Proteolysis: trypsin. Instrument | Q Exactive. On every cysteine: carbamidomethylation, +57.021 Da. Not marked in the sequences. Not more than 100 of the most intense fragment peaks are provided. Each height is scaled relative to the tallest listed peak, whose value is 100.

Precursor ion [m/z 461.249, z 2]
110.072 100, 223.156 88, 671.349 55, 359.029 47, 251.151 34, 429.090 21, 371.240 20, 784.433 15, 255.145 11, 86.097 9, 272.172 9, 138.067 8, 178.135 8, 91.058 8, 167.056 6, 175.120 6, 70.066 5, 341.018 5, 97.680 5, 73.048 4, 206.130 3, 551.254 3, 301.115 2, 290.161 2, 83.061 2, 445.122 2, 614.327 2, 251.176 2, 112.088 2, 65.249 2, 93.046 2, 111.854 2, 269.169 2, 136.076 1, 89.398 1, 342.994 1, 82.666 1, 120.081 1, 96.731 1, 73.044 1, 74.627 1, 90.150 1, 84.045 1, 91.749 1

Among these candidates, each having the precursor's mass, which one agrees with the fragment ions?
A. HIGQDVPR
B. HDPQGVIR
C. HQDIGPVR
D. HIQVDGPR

Best fit: A
Count of matched b and y ions: 8 for A, 2 for B, 4 for C and 5 for D.

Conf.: 99%
Identified fragments: immonium H (110.072) | a2 (223.156) | y6 (671.349) | b2 (251.151) | y3 (371.240) | y7 (784.433) | y2-NH3 (255.145) | immonium L/I (86.097) | y2 (272.172) | y1 (175.120) | immonium P (70.066) | b5 (551.254) | int(GQD) (301.115) | b3-H2O (290.161) | y5 (614.327) | immonium R-NH3 (112.088) | immonium Q-NH3 (84.045)